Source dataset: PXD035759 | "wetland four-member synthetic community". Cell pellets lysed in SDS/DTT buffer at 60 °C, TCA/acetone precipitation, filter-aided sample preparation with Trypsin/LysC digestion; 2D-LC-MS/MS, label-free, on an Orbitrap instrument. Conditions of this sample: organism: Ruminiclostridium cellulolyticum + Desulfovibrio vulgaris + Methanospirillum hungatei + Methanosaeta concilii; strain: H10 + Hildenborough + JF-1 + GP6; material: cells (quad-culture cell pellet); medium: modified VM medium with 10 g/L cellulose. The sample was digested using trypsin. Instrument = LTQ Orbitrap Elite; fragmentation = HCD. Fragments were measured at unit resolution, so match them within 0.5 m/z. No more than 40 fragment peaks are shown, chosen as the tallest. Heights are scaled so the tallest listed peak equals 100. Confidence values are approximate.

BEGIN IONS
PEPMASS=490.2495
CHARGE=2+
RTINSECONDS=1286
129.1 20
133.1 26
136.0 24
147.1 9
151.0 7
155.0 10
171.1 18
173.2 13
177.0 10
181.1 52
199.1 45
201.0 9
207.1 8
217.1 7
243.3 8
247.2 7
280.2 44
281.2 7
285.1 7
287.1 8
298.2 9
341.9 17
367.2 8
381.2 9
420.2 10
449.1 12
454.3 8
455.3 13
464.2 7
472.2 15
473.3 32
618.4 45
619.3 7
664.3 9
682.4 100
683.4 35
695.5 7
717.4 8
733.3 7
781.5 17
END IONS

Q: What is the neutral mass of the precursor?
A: 978.484 Da, where the mass equals 2 times (m/z − 1.00728).

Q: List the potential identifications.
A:
1. PTVPGFM[Oxidation]SK | 0.99

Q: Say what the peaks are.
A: 147.1 is y1, 381.2 is y3, 682.4 is y6, 341.9 is y6^2, 781.5 is y7, 199.1 is b2, 298.2 is b3, 129.1 is y1-18, 217.1 is y2-17, 664.3 is y6-18, 181.1 is b2-18, 280.2 is b3-18, 171.1 is a2, 367.2 is a4, 683.4 is y6 M+1

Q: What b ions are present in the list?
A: b2 and b3.

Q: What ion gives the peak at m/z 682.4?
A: The signal at m/z 682.4 corresponds to y6, namely the last 6 residues (PGFMSK), charge 1+.

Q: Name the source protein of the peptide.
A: Radical SAM domain protein (Ccel_1046, B8I9E8, Ruminiclostridium cellulolyticum), residues 156 to 164.

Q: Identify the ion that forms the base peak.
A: That peak, m/z 682.4, is y6: the last 6 residues (PGFMSK), charge 1+.